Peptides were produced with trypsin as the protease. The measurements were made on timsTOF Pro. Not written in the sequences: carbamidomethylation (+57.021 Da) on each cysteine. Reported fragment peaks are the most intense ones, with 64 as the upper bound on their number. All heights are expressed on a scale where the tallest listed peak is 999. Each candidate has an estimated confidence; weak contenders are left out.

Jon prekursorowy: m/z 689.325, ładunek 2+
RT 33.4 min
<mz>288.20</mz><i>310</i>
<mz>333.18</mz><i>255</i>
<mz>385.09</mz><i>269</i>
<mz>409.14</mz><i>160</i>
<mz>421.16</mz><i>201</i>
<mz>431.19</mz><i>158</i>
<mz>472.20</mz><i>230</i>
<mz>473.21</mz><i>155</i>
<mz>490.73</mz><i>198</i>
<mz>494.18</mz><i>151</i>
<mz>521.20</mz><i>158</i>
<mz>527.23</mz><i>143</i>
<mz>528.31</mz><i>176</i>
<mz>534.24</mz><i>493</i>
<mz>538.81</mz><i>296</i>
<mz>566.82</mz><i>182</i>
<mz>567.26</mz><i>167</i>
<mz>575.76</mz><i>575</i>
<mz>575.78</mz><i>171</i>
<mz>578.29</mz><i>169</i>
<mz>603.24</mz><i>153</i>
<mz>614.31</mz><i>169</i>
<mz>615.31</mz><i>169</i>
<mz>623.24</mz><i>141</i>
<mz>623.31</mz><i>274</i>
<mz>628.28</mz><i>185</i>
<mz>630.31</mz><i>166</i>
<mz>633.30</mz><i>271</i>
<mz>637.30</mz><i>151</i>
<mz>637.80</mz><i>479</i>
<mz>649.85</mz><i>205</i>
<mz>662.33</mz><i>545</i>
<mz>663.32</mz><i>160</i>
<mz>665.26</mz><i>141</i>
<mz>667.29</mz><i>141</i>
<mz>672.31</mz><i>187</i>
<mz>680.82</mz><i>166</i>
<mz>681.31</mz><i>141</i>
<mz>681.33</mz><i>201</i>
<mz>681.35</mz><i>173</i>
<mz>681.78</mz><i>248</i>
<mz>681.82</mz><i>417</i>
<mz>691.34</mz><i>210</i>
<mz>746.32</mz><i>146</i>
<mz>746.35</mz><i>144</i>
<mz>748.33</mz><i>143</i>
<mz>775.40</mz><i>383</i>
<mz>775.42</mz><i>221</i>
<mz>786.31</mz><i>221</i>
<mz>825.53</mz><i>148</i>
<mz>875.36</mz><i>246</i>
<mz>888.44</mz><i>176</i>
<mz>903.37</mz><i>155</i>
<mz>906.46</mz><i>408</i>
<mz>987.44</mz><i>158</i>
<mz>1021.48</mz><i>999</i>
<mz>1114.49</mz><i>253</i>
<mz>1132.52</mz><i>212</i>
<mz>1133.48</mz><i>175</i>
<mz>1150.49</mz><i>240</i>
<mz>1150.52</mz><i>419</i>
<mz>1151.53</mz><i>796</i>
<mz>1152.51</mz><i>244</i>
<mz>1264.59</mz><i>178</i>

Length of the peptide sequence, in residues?
11 residues.

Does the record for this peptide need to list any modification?
No, nothing to report.

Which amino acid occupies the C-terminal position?
Lysine [K].

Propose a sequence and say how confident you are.
NLEDMLKEEEK
Match probability: 99%

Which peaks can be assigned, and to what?
472.20 b4
534.24 y4
603.24 b5
623.31 y10-H2O++
662.33 y5
680.82 p-NH3++
681.33 p-NH3++ M+1
775.42 y6
888.44 y7-H2O
906.46 y7
1021.48 y8
1132.52 y9-H2O
1150.52 y9

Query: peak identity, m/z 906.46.
You are looking at y7 at m/z 906.46, which corresponds to the last 7 residues (MLKEEEK), charge 1+.

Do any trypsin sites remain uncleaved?
1; cleavage was missed after K7.